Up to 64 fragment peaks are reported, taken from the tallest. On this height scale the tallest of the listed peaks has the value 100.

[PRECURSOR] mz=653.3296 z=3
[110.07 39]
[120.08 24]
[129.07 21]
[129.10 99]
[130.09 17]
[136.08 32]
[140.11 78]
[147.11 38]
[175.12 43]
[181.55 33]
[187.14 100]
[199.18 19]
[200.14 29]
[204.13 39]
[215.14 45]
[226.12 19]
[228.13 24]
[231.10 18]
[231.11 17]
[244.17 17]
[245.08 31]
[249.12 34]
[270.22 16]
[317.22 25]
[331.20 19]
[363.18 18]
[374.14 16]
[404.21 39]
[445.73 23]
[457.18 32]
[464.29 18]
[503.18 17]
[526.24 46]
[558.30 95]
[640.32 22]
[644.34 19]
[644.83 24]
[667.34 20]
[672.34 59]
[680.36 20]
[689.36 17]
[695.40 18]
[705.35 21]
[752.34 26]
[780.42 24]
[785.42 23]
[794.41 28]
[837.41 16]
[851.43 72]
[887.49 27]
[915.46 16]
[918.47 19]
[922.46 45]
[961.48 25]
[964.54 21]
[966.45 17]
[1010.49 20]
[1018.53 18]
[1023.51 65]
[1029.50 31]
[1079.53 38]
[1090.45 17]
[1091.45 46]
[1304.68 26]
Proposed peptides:
1. GAPQHYPK[Propionyl]TAGNSEFLGK	85%
Modifications: propionylation on K8
Calculated monoisotopic mass: 1956.9694 Da
Mass error: -1.2 ppm
Bond coverage: 12 of 17
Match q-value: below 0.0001
Protein: Eukaryotic translation initiation factor 4 gamma 2 (EIF4G2, P78344)
Order not fixed by the main ion series: G1-A2, Q4-Y6, P7-K8, S13-E14
Ions assigned:
  129.10 y_1-H2O
  851.43 y_8
  1023.51 y_10
  526.24 internal PQHY
  922.46 y_9
  204.13 y_2
  110.07 immonium H
  147.11 y_1
  136.08 immonium Y
  794.41 y_7
  1304.68 y_12
  317.22 y_3
  120.08 immonium F
  644.83 y_12-NH3²⁺ M+1
  129.07 b_2
  680.36 y_6
  226.12 b_3
  644.34 y_12-NH3²⁺
  464.29 y_4
  363.18 internal PQH
  130.09 y_1-NH3
  915.46 y_16²⁺

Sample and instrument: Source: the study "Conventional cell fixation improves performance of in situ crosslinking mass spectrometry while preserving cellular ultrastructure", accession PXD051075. Species in the dataset: Escherichia coli and Homo sapiens. Sample details: strain: A549; material: cells; treatment: no fixation; dose: 1 mM labeling reagent; time: 30 min labeling; medium: Ham's F-12K with 10% FBS. Digestion was done with trypsin. Acquisition: HCD on Orbitrap Eclipse.